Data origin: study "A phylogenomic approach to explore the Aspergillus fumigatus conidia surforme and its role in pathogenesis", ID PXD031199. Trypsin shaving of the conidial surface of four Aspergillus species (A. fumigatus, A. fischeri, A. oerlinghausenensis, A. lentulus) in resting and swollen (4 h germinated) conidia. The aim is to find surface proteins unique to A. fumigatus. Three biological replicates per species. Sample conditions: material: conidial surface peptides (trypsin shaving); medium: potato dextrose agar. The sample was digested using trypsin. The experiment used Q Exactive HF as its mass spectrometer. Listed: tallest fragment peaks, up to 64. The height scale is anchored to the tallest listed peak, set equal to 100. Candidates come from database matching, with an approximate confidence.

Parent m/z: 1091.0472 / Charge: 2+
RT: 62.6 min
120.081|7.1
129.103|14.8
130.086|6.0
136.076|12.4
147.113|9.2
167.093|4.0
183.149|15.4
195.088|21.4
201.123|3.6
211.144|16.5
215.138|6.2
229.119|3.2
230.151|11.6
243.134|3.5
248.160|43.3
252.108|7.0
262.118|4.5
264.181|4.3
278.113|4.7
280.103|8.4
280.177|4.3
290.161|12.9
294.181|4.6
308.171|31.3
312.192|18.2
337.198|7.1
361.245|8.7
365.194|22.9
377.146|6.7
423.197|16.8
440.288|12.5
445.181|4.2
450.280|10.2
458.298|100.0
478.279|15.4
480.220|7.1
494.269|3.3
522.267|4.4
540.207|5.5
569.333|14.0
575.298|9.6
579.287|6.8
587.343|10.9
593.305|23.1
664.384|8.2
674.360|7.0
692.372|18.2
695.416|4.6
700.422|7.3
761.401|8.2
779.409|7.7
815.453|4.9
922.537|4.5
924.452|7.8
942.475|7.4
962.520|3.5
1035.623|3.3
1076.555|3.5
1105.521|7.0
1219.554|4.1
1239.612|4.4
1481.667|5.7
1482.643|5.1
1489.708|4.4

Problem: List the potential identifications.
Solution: LGHGLDVSYYNFDIEPLTK
Match confidence: high, 99%

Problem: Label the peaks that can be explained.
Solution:
* 120.08 = imm F
* 129.10 = y1-H2O
* 130.09 = y1-NH3
* 136.08 = imm Y
* 147.11 = y1
* 167.09 = internal GH-CO
* 183.15 = internal PL-CO
* 195.09 = internal GH
* 201.12 = internal LD-CO
* 211.14 = internal PL
* 215.14 = internal LT
* 229.12 = internal LD
* 230.15 = y2-H2O
* 243.13 = internal IE
* 248.16 = y2
* 252.11 = internal GHG
* 262.12 = internal NF
* 278.11 = internal YN
* 280.18 = a3
* 290.16 = b3-H2O
* 294.18 = internal PLT-H2O
* 308.17 = b3
* 312.19 = internal PLT
* 337.20 = a4
* 361.25 = y3
* 365.19 = b4
* 377.15 = internal NFD
* 423.20 = internal HGLD
* 440.29 = y4-H2O
* 450.28 = a5
* 458.30 = y4
* 478.28 = b5
* 540.21 = internal YNFD
* 569.33 = y5-H2O
* 575.30 = b6-H2O
* 587.34 = y5
* 593.31 = b6
* 674.36 = b7-H2O
* 692.37 = b7
* 700.42 = y6
* 761.40 = b8-H2O
* 779.41 = b8
* 815.45 = y7
* 924.45 = b9-H2O
* 942.48 = b9
* 962.52 = y8
* 1076.56 = y9
* 1105.52 = b10
* 1239.61 = y10
* 1481.67 = b13
* 1489.71 = y12